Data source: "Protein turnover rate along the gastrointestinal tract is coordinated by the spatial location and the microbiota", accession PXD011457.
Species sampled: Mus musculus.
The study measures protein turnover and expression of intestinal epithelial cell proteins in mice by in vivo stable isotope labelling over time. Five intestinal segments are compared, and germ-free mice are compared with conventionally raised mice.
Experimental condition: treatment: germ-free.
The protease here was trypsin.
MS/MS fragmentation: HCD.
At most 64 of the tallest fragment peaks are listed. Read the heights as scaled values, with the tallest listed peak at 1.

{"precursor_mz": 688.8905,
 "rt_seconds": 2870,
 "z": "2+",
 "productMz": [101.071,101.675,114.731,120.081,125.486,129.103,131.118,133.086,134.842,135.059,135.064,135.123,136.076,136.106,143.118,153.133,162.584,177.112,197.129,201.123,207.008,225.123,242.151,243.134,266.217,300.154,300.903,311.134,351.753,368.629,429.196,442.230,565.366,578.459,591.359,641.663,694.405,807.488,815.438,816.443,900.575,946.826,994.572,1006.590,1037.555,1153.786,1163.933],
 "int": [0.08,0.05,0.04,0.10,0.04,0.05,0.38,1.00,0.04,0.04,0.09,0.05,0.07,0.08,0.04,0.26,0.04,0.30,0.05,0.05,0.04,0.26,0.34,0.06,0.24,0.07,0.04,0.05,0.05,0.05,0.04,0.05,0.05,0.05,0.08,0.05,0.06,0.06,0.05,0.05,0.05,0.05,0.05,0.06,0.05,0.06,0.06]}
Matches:
  LQEAQLELADIK[Label:13C(6)], 99%
Modifications: a heavy SILAC label on K12
Elemental formula: C54[13C]6H103N15O21
Error: +0.7 ppm
Share of listed intensity explained: 34%
Backbone bonds with an ion: 8 of 11
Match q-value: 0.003
From protein: Protein phosphatase 1 regulatory subunit 12B (Ppp1r12b, Q8BG95)
Organism: Mus musculus
Observed mass: 1375.766 Da
Peak annotations:
153.13	y1 +K[Label:13C(6)]
266.22	y2 +I
565.37	y5 +LAD
694.41	y6 +E
807.49	y7 +L
1006.59	y9 +AQ
242.15	b2 +LQ
442.23	b4 +EA
135.12	y1-18
136.11	y1-17
225.12	b2-17
300.15	int(LAD)
429.20	int(ELAD)
101.07	imm. Q